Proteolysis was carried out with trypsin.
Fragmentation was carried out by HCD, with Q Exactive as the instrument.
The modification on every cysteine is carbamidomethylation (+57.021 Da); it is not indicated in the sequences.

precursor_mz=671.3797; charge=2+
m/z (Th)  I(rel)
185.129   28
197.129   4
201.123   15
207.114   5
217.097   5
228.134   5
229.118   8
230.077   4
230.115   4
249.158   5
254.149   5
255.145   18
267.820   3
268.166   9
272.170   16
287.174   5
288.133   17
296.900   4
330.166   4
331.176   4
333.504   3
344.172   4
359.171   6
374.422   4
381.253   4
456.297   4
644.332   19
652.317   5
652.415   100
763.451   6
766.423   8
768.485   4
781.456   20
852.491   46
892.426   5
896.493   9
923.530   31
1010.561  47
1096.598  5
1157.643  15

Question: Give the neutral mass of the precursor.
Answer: Neutral mass = 2 × (m/z − 1.00728) = 1340.745 Da.

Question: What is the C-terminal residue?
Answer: R (arginine).

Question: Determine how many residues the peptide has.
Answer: 13 residues in total.

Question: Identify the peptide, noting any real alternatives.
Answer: LAFSAAEPVALPR [high]

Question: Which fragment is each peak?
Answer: b2 at 185.129, int PV at 197.129, int SAA at 230.115, y2-NH3 at 255.145, int PVA at 268.166, y2 at 272.170, y4 at 456.297, y6 at 652.415, y7-H2O at 763.451, y7 at 781.456, y8 at 852.491, y9 at 923.530, y10 at 1010.561, y11 at 1157.643

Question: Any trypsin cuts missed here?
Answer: The peptide contains none.